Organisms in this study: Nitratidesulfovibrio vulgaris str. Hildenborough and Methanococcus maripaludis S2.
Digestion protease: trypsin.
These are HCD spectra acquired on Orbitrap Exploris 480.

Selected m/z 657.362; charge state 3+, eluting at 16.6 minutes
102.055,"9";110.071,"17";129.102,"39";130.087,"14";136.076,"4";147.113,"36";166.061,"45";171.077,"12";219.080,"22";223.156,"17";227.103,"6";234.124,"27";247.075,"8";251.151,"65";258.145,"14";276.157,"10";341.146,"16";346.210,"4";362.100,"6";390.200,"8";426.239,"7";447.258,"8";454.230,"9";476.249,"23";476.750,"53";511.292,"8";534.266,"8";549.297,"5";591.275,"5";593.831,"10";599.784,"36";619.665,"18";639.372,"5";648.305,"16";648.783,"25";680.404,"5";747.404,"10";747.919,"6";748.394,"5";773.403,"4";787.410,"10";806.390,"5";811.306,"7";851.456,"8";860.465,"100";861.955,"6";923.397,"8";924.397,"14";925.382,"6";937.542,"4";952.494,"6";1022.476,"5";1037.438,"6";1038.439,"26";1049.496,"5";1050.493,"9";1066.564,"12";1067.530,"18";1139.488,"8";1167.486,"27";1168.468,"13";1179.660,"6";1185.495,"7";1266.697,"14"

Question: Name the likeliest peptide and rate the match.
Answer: IHPENISIEEKKEYLK
Conf.: firm, 99%

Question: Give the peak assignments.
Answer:
- 102.055: Imm-E
- 110.071: Imm-H
- 129.102: y1-H2O+
- 130.087: y1-NH3+
- 136.076: Imm-Y
- 147.113: y1+
- 223.156: a2+
- 251.151: b2+
- 341.146: PEN internal
- 454.230: PENI internal
- 619.665: y15+++
- 680.404: y5+
- 747.404: y12++
- 773.403: b7-H2O+
- 851.456: y14-H2O++
- 860.465: y14++
- 937.542: y7+
- 1066.564: y8+
- 1179.660: y9+
- 1266.697: y10+
Another precursor seems to contribute: DMDYRELNEK (2+), giving b2+ 247.075, y2+ 276.157, b3+ 362.100, y3+ 390.200, b7+ 923.397, b8+ 1037.438